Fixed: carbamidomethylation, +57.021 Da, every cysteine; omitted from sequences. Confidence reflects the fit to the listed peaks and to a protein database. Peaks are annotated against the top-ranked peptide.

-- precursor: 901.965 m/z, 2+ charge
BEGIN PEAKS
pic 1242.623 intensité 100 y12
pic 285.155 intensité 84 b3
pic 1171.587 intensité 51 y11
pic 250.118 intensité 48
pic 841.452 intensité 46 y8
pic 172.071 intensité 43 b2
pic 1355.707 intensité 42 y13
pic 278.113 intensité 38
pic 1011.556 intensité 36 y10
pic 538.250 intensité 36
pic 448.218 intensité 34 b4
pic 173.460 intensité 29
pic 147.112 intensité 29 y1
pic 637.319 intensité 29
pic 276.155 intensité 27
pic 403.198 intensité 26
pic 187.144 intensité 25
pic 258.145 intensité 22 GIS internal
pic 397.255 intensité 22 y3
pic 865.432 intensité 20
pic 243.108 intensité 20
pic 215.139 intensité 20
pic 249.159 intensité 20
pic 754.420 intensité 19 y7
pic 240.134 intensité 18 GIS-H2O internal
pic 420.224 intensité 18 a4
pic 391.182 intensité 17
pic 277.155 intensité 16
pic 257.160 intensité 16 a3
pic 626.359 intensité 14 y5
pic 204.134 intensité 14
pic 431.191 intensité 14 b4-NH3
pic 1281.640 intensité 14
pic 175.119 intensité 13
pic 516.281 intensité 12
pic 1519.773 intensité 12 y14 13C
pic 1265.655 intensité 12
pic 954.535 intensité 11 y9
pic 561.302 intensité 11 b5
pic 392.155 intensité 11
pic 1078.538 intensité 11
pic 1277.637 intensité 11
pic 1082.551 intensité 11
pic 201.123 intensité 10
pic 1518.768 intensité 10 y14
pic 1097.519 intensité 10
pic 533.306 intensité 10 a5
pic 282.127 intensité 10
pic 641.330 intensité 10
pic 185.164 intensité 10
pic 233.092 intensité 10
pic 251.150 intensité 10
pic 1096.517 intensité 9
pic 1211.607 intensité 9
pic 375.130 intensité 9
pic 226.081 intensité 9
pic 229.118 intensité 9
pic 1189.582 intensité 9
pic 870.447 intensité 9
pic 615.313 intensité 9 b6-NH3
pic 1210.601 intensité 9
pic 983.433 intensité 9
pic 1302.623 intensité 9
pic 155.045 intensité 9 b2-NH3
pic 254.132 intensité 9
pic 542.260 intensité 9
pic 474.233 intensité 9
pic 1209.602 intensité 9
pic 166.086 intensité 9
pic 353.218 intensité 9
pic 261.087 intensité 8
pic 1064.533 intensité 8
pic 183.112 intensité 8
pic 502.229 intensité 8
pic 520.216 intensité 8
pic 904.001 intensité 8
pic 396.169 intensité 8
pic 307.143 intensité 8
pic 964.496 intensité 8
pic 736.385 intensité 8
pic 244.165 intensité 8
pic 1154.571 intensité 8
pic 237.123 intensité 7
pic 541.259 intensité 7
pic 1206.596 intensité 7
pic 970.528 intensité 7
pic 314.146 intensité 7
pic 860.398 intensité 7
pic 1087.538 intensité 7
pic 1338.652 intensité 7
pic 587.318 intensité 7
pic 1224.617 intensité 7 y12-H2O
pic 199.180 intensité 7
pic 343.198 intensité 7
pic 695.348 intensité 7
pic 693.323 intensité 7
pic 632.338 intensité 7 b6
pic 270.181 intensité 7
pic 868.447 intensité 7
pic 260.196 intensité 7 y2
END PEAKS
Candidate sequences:
1) GNLYIACGISGATQHLK	high, 99%
Monoisotopic mass: 1801.9145 Da; Backbone bonds with an ion: 13 of 16

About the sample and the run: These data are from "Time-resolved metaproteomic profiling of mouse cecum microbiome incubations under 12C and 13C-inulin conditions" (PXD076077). The peptides result from digestion with trypsin. Acquisition details: instrument Orbitrap Fusion, fragmentation HCD.